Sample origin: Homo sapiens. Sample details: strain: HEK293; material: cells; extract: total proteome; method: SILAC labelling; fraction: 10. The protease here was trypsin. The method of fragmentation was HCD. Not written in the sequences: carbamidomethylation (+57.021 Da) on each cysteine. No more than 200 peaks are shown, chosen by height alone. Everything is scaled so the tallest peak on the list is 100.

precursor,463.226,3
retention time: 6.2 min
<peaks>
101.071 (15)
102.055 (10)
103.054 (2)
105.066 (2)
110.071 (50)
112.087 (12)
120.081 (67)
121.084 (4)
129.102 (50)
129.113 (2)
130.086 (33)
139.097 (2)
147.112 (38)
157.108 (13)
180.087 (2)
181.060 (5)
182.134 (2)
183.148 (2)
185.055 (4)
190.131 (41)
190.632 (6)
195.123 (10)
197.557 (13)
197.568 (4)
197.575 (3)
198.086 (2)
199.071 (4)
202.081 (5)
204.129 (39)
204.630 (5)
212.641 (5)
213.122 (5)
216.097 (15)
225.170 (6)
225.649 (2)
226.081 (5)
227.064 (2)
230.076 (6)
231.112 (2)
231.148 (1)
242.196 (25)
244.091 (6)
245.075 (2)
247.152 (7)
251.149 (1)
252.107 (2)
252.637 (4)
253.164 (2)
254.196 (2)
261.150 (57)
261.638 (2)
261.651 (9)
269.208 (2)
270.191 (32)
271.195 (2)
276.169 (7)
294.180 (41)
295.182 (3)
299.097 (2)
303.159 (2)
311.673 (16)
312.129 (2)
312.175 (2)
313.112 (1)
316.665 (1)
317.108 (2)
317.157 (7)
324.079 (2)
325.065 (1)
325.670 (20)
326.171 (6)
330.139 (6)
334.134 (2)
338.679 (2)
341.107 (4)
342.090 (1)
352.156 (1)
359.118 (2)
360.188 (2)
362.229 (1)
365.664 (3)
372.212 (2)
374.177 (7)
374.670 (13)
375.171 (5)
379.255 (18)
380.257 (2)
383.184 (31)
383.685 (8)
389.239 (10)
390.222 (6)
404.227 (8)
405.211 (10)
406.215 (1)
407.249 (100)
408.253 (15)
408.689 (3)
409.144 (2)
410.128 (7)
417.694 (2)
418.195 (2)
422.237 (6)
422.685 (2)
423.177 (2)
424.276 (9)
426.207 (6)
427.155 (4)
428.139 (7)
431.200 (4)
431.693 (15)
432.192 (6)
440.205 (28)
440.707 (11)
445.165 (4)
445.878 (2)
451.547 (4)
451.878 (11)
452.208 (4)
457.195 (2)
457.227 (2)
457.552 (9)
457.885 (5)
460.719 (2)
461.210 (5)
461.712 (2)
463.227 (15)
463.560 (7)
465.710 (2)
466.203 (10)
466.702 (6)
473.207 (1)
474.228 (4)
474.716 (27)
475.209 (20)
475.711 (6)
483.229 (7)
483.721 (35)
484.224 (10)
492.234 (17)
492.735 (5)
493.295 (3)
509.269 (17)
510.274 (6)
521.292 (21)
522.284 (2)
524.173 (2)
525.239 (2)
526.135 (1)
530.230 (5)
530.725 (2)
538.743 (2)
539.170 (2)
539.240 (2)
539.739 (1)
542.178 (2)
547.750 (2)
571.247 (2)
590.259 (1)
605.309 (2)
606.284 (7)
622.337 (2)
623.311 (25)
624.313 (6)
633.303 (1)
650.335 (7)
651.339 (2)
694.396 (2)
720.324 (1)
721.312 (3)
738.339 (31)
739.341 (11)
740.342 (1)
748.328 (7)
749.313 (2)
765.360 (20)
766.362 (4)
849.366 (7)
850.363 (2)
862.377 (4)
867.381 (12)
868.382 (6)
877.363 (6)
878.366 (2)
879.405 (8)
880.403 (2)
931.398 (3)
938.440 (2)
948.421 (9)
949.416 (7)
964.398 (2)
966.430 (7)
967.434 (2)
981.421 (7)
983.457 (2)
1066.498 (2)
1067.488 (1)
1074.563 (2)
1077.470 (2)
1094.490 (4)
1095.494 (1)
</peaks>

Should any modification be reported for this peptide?
Modifications to report: none.

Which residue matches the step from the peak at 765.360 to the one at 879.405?
The step is 114.045; asparagine (N) has residue mass 114.043 and matches it.

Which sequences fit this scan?
RIHNEDNSQFK
Estimated probability: 99%

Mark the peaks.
{"407.25": "b3", "120.08": "Imm-F", "261.15": "b4(2+)", "129.10": "y1-H2O", "110.07": "Imm-H", "294.18": "y2", "204.13": "b3(2+)", "147.11": "y1", "483.72": "b8(2+)", "130.09": "y1-NH3", "270.19": "b2", "738.34": "y6", "383.18": "b6(2+)", "440.21": "b7(2+)", "474.72": "b8-H2O(2+)", "623.31": "y5", "242.20": "a2", "521.29": "b4", "475.21": "b8-NH3(2+)", "325.67": "b5(2+)", "765.36": "b6", "379.26": "a3", "509.27": "y4", "216.10": "int. SQ", "101.07": "Imm-Q", "408.25": "b3 13C", "431.69": "b7-NH3(2+)", "463.23": "p(3+)", "374.67": "b6-NH3(2+)", "112.09": "Imm-R-NH3", "867.38": "y7", "440.71": "b7(2+) 13C", "739.34": "y6 13C", "484.22": "b8(2+) 13C", "195.12": "b3-H2O(2+)", "102.06": "Imm-E", "405.21": "y3-NH3", "389.24": "b3-H2O", "457.55": "p-NH3(3+)", "948.42": "b8-H2O", "261.65": "b4(2+) 13C", "404.23": "y3-H2O", "879.41": "b7", "383.69": "b6(2+) 13C", "606.28": "y5-NH3", "650.34": "b5", "981.42": "y8", "966.43": "b8", "317.16": "b5-NH3(2+)", "463.56": "p(3+) 13C", "949.42": "b8-H2O 13C", "849.37": "y7-H2O", "748.33": "b6-NH3", "276.17": "y2-H2O", "374.18": "b6-H2O(2+)", "230.08": "int. DN", "475.71": "b8-NH3(2+) 13C", "330.14": "int. NSQ", "244.09": "int. NE", "326.17": "b5(2+) 13C", "510.27": "y4 13C", "432.19": "b7-NH3(2+) 13C", "390.22": "b3-NH3", "624.31": "y5 13C", "868.38": "y7 13C", "422.24": "y3", "202.08": "int. NS", "204.63": "b3(2+) 13C", "375.17": "b6-NH3(2+) 13C", "226.08": "int. NE-H2O", "457.89": "p-NH3(3+) 13C", "862.38": "b7-NH3", "121.08": "Imm-F 13C", "766.36": "b6 13C", "445.17": "int. DNSQ", "431.20": "b7-H2O(2+)", "341.11": "int. NED-H2O", "1094.49": "b9", "252.64": "b4-NH3(2+)", "295.18": "y2 13C", "493.30": "a4", "721.31": "y6-NH3", "539.24": "b9-NH3(2+)", "622.34": "a5", "227.06": "int. ED-H2O", "1077.47": "b9-NH3", "380.26": "a3 13C", "850.36": "y7-H2O 13C", "938.44": "a8", "538.74": "b9-H2O(2+)", "964.40": "y8-NH3", "253.16": "b2-NH3", "967.43": "b8 13C", "252.11": "int. HN", "129.11": "a1", "547.75": "b9(2+)", "312.13": "int. NSQ-H2O", "299.10": "int. DNS-H2O", "880.40": "b7 13C", "359.12": "int. NED", "198.09": "int. SQ-H2O", "1066.50": "a9", "271.20": "b2 13C", "457.23": "p-H2O(3+)", "317.11": "int. DNS", "245.08": "int. ED", "651.34": "b5 13C", "740.34": "y6 13C2", "251.15": "int. IH", "539.74": "b9-NH3(2+) 13C", "1095.49": "b9 13C", "633.30": "b5-NH3", "406.22": "y3-NH3 13C", "720.32": "y6-H2O", "316.67": "b5-H2O(2+)"}

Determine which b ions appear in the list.
b2, b3, b4, b5, b6, b7, b8 and b9.

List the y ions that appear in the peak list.
y1, y2, y3, y4, y5, y6, y7 and y8.

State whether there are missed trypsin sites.
Cleavage was missed after R1, for a total of 1.

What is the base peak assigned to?
Ion: b3. m/z: 407.249. Corresponds to the first 3 residues (RIH), charge 1+.